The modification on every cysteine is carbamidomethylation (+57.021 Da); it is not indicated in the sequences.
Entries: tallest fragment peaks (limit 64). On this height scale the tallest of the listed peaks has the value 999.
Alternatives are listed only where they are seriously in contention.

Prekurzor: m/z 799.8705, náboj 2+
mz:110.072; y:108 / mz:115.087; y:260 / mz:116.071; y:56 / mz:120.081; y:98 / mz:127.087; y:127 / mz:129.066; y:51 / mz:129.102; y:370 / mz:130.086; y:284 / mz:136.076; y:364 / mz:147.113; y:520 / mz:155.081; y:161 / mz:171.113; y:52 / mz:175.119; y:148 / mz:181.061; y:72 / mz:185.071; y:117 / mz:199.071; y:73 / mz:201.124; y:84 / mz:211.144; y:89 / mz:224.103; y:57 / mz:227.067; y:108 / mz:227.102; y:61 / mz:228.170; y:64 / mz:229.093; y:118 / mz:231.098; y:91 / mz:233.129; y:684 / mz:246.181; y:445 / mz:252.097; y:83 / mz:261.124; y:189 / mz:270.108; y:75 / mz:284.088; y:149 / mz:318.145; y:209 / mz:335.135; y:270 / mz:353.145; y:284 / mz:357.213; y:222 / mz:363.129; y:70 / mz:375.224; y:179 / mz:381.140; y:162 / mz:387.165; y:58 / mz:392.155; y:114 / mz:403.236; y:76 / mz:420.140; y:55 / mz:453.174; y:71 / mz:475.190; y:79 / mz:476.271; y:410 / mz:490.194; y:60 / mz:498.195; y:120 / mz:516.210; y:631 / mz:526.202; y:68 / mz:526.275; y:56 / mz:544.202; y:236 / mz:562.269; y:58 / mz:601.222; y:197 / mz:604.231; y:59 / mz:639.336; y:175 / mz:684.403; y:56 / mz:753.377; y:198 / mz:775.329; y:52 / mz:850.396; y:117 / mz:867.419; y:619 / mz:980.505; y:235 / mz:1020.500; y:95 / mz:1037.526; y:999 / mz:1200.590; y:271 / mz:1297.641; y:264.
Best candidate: EN[Deamidated]GPYGINNYTEVK - 98%
Modified residues: deamidation on N2 | Formula: C70H103N17O26 | Precursor error: +0.3 ppm | Matched intensity: 71% | Order taken from the database: E1-G3
Marked peaks:
mz:110.072; y:108; assignment:? / mz:115.087; y:260; assignment:? / mz:116.071; y:56; assignment:? / mz:120.081; y:98; assignment:? / mz:127.087; y:127; assignment:internal GP-CO / mz:129.066; y:51; assignment:? / mz:129.102; y:370; assignment:y(1)-H2O / mz:130.086; y:284; assignment:y(1)-NH3 / mz:136.076; y:364; assignment:immonium Y / mz:147.113; y:520; assignment:y(1) / mz:155.081; y:161; assignment:internal GP / mz:171.113; y:52; assignment:internal GI / mz:175.119; y:148; assignment:? / mz:181.061; y:72; assignment:? / mz:185.071; y:117; assignment:? / mz:199.071; y:73; assignment:? / mz:201.124; y:84; assignment:? / mz:211.144; y:89; assignment:? / mz:224.103; y:57; assignment:? / mz:227.067; y:108; assignment:b(2)-H2O / mz:227.102; y:61; assignment:? / mz:228.170; y:64; assignment:y(2)-H2O / mz:229.093; y:118; assignment:internal NN / mz:231.098; y:91; assignment:internal TE / mz:233.129; y:684; assignment:internal PY-CO / mz:246.181; y:445; assignment:y(2) / mz:252.097; y:83; assignment:? / mz:261.124; y:189; assignment:internal PY / mz:270.108; y:75; assignment:internal N[Deamidated]GP / mz:284.088; y:149; assignment:b(3)-H2O / mz:318.145; y:209; assignment:internal GPY / mz:335.135; y:270; assignment:? / mz:353.145; y:284; assignment:? / mz:357.213; y:222; assignment:y(3)-H2O / mz:363.129; y:70; assignment:? / mz:375.224; y:179; assignment:y(3) / mz:381.140; y:162; assignment:b(4)-H2O / mz:387.165; y:58; assignment:? / mz:392.155; y:114; assignment:internal NNY / mz:403.236; y:76; assignment:? / mz:420.140; y:55; assignment:? / mz:453.174; y:71; assignment:? / mz:475.190; y:79; assignment:? / mz:476.271; y:410; assignment:y(4) / mz:490.194; y:60; assignment:? / mz:498.195; y:120; assignment:? / mz:516.210; y:631; assignment:? / mz:526.202; y:68; assignment:? / mz:526.275; y:56; assignment:? / mz:544.202; y:236; assignment:b(5)-H2O / mz:562.269; y:58; assignment:? / mz:601.222; y:197; assignment:b(6)-H2O / mz:604.231; y:59; assignment:? / mz:639.336; y:175; assignment:y(5) / mz:684.403; y:56; assignment:? / mz:753.377; y:198; assignment:y(6) / mz:775.329; y:52; assignment:? / mz:850.396; y:117; assignment:y(7)-NH3 / mz:867.419; y:619; assignment:y(7) / mz:980.505; y:235; assignment:y(8) / mz:1020.500; y:95; assignment:y(9)-NH3 / mz:1037.526; y:999; assignment:y(9) / mz:1200.590; y:271; assignment:y(10) / mz:1297.641; y:264; assignment:y(11).

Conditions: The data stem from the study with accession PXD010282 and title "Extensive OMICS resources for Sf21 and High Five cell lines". The study's record names Spodoptera frugiperda and Trichoplusia ni. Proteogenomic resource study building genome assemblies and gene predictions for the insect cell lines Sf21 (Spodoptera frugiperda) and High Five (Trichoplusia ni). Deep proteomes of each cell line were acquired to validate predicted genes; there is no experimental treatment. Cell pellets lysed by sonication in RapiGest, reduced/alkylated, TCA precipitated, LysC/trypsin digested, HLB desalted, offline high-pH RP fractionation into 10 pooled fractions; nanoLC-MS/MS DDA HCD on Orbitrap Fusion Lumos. Sample conditions: strain: Sf21; material: cells; extract: tryptic peptides, high pH reversed-phase prefractionated; method: MaxQuant Andromeda peak list, HCD FTMS. The peptides come from proteins digested with trypsin. Fragment peaks have been charge-reduced to 1+ wherever their charge could be determined.